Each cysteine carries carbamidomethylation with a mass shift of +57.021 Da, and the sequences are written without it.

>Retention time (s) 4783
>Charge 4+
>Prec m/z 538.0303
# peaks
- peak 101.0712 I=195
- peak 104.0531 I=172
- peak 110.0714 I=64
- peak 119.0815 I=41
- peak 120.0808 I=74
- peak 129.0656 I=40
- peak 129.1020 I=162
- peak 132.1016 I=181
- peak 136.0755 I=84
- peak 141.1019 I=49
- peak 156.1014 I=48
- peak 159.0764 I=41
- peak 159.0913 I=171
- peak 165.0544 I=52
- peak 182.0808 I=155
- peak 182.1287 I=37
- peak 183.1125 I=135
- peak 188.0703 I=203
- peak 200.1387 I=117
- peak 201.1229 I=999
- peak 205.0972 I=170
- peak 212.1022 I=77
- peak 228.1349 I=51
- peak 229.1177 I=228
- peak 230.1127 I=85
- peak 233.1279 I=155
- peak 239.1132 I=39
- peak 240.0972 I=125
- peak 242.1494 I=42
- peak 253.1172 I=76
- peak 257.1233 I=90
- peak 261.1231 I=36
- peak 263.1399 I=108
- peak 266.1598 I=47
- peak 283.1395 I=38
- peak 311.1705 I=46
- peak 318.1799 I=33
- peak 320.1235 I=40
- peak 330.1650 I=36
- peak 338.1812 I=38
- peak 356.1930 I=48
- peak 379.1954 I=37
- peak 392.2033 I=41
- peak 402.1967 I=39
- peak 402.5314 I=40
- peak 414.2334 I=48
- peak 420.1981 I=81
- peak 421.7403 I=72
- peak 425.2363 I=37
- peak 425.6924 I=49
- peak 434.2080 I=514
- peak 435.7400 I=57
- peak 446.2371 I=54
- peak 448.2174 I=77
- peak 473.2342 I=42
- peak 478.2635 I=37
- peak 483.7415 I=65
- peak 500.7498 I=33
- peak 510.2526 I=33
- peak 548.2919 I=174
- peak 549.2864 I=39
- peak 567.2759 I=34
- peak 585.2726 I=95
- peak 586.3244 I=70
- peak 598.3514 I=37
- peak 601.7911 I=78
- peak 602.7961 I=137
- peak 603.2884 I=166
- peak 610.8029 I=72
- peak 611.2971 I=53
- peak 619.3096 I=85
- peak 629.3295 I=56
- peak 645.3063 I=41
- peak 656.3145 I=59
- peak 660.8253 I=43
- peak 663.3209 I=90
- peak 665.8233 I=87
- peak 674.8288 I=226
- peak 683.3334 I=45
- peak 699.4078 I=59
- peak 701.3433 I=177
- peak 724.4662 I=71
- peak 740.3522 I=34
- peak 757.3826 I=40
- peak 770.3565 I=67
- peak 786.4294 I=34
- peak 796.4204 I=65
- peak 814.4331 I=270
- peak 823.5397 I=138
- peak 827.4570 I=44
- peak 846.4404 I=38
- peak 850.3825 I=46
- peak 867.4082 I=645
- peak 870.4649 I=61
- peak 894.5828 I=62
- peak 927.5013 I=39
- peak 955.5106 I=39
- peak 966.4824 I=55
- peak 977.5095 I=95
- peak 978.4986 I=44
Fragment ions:
205.0972  y1 +W
320.1235  y2 +D
448.2174  y3 +K
585.2726  y4 +H
656.3145  y5 +A
770.3565  y6 +N
867.4082  y7 +P
434.2080  y7++
966.4824  y8 +V
483.7415  y8++
846.4404  y14++
229.1177  b2 +DL
330.1650  b3 +T
586.3244  b5 +QK
701.3433  b6 +D
814.4331  b7 +L
927.5013  b8 +L
850.3825  y7-NH3
425.6924  y7-NH3++
602.7961  y10-H2O++
603.2884  y10-NH3++
683.3334  b6-H2O
796.4204  b7-H2O
201.1229  a2
786.4294  a7
200.1387  int QV-CO
212.1022  int PN
228.1349  int QV
230.1127  int TQ
242.1494  int LQ
257.1233  int QQ
266.1598  int HK
283.1395  int PNA
311.1705  int VPN
356.1930  int QQV
420.1981  int PNAH
473.2342  int TQKD
548.2919  int PNAHK
663.3209  int PNAHKD
101.0712  immonium Q
110.0714  immonium H
159.0913  immonium W
Rank 1: DLTQKDLLQQVPNAHKDW (99%)
Formula: C95H149N27O30
Monoisotopic mass: 2148.0964 Da
Error: -2.0 ppm
Matched intensity: 58%
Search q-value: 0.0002
Source protein: Kinesin-like protein KIF21A (KIF21A, Q7Z4S6)
Taxon: Homo sapiens
Measured neutral mass: 2148.092 Da
Residues whose order the peaks leave open: D1-L2

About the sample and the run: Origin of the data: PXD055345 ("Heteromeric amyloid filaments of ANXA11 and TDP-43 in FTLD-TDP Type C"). The sample derives from Homo sapiens. Recorded for this sample: material: prefrontal cortex, sarkosyl-insoluble filament extract; clinical group: FTLD-TDP type C; extract: sarkosyl-insoluble, chymotrypsin digest; fraction: 4. The digest was prepared with chymotrypsin. MS/MS on Q Exactive Plus, fragmentation by HCD.